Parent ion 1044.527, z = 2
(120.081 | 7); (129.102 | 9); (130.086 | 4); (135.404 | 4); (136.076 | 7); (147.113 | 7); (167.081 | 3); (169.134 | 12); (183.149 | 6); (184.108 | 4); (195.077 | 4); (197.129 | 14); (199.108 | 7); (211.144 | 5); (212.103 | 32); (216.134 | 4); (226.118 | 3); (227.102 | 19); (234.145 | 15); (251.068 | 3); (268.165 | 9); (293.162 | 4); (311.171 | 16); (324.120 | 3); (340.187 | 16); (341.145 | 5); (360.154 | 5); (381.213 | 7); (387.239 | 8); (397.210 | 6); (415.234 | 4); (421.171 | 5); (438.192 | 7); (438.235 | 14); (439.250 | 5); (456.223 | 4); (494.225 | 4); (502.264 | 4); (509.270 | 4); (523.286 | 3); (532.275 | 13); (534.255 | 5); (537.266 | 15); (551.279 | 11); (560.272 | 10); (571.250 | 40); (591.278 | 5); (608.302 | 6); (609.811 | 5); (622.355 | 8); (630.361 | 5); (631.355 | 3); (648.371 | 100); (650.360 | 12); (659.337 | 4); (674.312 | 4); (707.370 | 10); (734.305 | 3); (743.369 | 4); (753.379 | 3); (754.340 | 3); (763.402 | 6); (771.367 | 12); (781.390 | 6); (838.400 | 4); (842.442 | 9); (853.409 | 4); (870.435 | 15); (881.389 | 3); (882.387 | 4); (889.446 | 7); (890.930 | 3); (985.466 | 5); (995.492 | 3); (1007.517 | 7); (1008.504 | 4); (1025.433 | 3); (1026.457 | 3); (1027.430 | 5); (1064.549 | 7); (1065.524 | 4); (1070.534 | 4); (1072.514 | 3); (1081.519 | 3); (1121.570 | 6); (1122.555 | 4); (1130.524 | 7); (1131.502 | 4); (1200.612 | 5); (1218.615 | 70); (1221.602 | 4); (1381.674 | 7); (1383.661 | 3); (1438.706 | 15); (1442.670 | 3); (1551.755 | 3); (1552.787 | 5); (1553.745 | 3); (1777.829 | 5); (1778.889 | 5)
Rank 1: VPNPELGYPGGPFDPLGFSK
Conf.: near certain, 99%
Mods: none
Elemental formula: C99H142N22O28
Matched intensity: 75%
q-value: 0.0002
Organism: Chlorella vulgaris
Neutral mass: 2087.039 Da
Residues the ladder does not order: V1-P2, P4-E5, P12-F13, P15-L16
Assigned peaks:
y1 147.113
y2 234.145
y3 381.213
y4 438.235
y6 648.371
y7 763.402
y9 1007.517
y10 1064.549
y11 1121.570
y12 1218.615
y12++ 609.811
y13 1381.674
y14 1438.706
y17++ 889.446
b2 197.129
b3 311.171
b5 537.266
b6 650.360
b7 707.370
b8 870.435
b11 1081.519
y1-H2O 129.102
y1-NH3 130.086
y2-H2O 216.134
y6-H2O 630.361
y12-H2O 1200.612
b3-H2O 293.162
b8-NH3 853.409
a2 169.134
a5 509.270
a6 622.355
a8 842.442
int PL-CO 183.149
int PN-CO 184.108
int PE-CO 199.108
int PL 211.144
int PN 212.103
int PE 227.102
int PLG 268.165
int PEL 340.187
int NPE 341.145
int PFD 360.154
int PELG 397.210
int PLGF 415.234
int PGGPF 456.223
int PLGFS 502.264
int PNPEL 551.279
int PELGY 560.272
int PGGPFD 571.250
int PNPELG 608.302
Imm-F 120.081
Imm-Y 136.076

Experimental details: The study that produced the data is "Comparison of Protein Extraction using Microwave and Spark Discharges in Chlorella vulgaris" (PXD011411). Organism of origin: Chlorella vulgaris. Sample conditions: material: whole cells; treatment: spark discharge; extract: pellet; time: directly processed. The proteins were cleaved with trypsin. Tandem mass spectra were obtained on Q Exactive by means of HCD fragmentation.